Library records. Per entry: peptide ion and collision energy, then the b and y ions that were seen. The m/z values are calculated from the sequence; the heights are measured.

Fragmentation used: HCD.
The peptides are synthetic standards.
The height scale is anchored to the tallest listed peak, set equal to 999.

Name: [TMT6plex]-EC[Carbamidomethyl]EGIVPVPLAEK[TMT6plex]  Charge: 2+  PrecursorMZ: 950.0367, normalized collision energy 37
359.2128	210 (b1)
376.2757	360 (y1)
505.3183	210 (y2)
519.2435	140 (b2)
576.3555	270 (y3)
648.2861	230 (b3)
689.4395	40 (y4)
705.3075	669 (b4)
786.4922	999 (y5)
818.3916	919 (b5)
885.5607	60 (y6)
917.4600	769 (b6)
982.6135	529 (y7)
1014.5128	70 (b7)
1081.6819	120 (y8)
1113.5812	180 (b8)
1194.7659	10 (y9)
1251.7874	30 (y10)
1323.7180	10 (b10)
1394.7551	10 (b11)
1540.8606	10 (y12)

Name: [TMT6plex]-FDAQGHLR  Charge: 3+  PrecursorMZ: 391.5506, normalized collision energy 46
175.1190	470 (y1)
213.1346	90 (y3^2+)
288.2030	290 (y2)
377.2386	340 (b1)
425.2619	70 (y3)
482.2834	110 (y4)
492.2656	999 (b2)
563.3027	60 (b3)
691.3613	10 (b4)

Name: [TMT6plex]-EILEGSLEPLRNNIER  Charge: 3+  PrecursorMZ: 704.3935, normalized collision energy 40
175.1190	999 (y1)
304.1616	70 (y2)
359.2128	579 (b1)
401.2199	30 (y6^2+)
417.2456	50 (y3)
457.7620	10 (y7^2+)
472.2969	519 (b2)
506.2883	569 (y8^2+)
531.2885	80 (y4)
570.8096	20 (y9^2+)
585.3809	440 (b3)
627.3517	40 (y10^2+)
645.3315	210 (y5)
670.8677	10 (y11^2+)
699.3784	260 (y12^2+)
714.4235	320 (b4)
733.9244	30 (b11^2+)
763.8997	50 (y13^2+)
771.4450	340 (b5)
790.9459	30 (b12^2+)
801.4326	10 (y6)
820.4418	140 (y14^2+)
847.9673	150 (b13^2+)
858.4770	549 (b6)
876.9838	140 (y15^2+)
904.5094	50 (b14^2+)
969.0307	130 (b15^2+)
971.5611	140 (b7)
1011.5694	60 (y8)
1100.6036	180 (b8)
1140.6119	10 (y9)
1197.6565	10 (b9)
1253.6960	10 (y10)
1310.7405	10 (b10)
1397.7495	10 (y12)
1752.9603	20 (y15)

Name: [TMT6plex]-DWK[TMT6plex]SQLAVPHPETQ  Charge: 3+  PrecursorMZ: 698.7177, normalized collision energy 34
147.0764	110 (y1)
248.1241	310 (y2)
345.1971	90 (b1)
377.1667	10 (y3)
444.7708	40 (b3^2+)
474.2195	270 (y4)
488.2868	30 (b4^2+)
552.3161	240 (b5^2+)
608.8582	390 (b6^2+)
644.3767	999 (b7^2+)
693.9109	729 (b8^2+)
708.3311	40 (y6)
742.4373	30 (b9^2+)
810.9667	80 (b10^2+)
1103.6250	10 (b5)
1216.7090	10 (b6)
1287.7461	40 (b7)
1386.8146	30 (b8)

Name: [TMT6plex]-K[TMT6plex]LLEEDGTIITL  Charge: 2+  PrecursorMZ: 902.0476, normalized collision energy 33
132.1019	10 (y1)
233.1496	170 (y2)
346.2336	20 (y3)
587.4281	30 (b1)
593.8578	320 (b6^2+)
622.3685	120 (b7^2+)
672.8924	999 (b8^2+)
700.5121	10 (b2)
729.4344	649 (b9^2+)
785.9764	230 (b10^2+)
813.5963	10 (b3)
836.5003	50 (b11^2+)
942.6389	10 (b4)
1186.7084	20 (b6)
1344.7775	30 (b8)
1457.8616	20 (b9)

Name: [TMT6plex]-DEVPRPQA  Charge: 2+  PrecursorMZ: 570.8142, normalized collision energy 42
218.1135	150 (y2)
315.1663	889 (y3)
345.1971	370 (b1)
413.7346	480 (b5^2+)
474.2397	999 (b2)
526.2903	110 (b7^2+)
568.3202	280 (y5)
573.3082	989 (b3)
667.3886	310 (y6)
796.4312	649 (y7)

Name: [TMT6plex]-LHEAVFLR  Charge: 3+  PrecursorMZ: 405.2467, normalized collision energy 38
175.1190	490 (y1)
240.6602	360 (b2^2+)
288.2030	130 (y2)
305.1815	370 (b3^2+)
340.7001	140 (b4^2+)
343.2543	999 (b1)
435.2714	420 (y3)
480.3132	609 (b2)
534.3398	250 (y4)
605.3770	320 (y5)
609.3558	90 (b3)
680.3929	50 (b4)
734.4196	120 (y6)

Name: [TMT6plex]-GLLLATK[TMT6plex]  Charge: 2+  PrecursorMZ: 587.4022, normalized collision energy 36
287.1917	440 (b1)
376.2757	679 (y1)
400.2757	899 (b2)
477.3234	500 (y2)
513.3598	999 (b3)
548.3605	899 (y3)
626.4438	869 (b4)
661.4446	779 (y4)
697.4810	509 (b5)
774.5287	490 (y5)
798.5287	320 (b6)
887.6127	160 (y6)

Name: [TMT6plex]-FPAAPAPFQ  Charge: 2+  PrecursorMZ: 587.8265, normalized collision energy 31
147.0764	280 (y1)
294.1448	180 (y2)
377.2386	250 (b1)
391.1976	470 (y3)
462.2347	20 (y4)
474.2914	20 (b2)
545.3285	170 (b3)
559.2875	50 (y5)
616.3656	669 (b4)
713.4184	90 (b5)
784.4555	999 (b6)
1028.5767	80 (b8)

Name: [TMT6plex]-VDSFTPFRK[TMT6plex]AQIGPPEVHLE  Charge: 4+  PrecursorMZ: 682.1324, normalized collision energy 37
148.0604	20 (y1)
261.1445	50 (y2)
329.2386	10 (b1)
398.2034	70 (y3)
444.2656	40 (b2)
497.2718	20 (y4)
531.2976	20 (b3)
579.3347	20 (b11^3+)
617.3544	50 (y14^3+)
636.0366	150 (b13^3+)
668.3875	70 (b14^3+)
678.3660	30 (b4)
700.7384	30 (b15^3+)
743.7526	999 (b16^3+)
761.4213	30 (y18^3+)
776.7754	509 (b17^3+)
779.4137	20 (b5)
822.4617	40 (b18^3+)
868.4984	20 (b11^2+)
925.0405	20 (b12^2+)
925.5280	10 (y14^2+)
953.5512	30 (b13^2+)
1115.1252	80 (b16^2+)
1164.6594	20 (b17^2+)

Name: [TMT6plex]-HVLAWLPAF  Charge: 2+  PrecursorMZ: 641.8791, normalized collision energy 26
166.0863	20 (y1)
237.1234	30 (y2)
334.1761	599 (y3)
418.7527	220 (b5^2+)
447.2602	50 (y4)
466.2975	40 (b2)
475.2947	160 (b6^2+)
523.8210	90 (b7^2+)
579.3816	50 (b3)
650.4187	190 (b4)
836.4980	350 (b5)
949.5821	999 (b6)

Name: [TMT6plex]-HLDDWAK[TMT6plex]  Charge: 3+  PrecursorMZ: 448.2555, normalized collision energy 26
184.1182	10 (b1^2+)
224.1601	30 (y2^2+)
240.6602	20 (b2^2+)
298.1737	290 (b3^2+)
317.1997	40 (y3^2+)
355.6872	519 (b4^2+)
367.2291	140 (b1)
376.2757	679 (y1)
447.3128	999 (y2)
448.7268	250 (b5^2+)
480.3132	60 (b2)
484.2454	100 (b6^2+)
595.3401	100 (b3)
633.3922	120 (y3)
710.3671	500 (b4)
748.4191	60 (y4)
863.4460	20 (y5)
896.4464	20 (b5)

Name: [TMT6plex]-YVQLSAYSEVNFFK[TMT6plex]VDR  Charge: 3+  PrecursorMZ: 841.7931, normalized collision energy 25
175.1190	999 (y1)
393.2336	400 (b1)
492.3019	400 (b2)
620.3605	400 (b3)
627.3638	400 (y8^2+)
733.4446	200 (b4)
820.4766	599 (b5)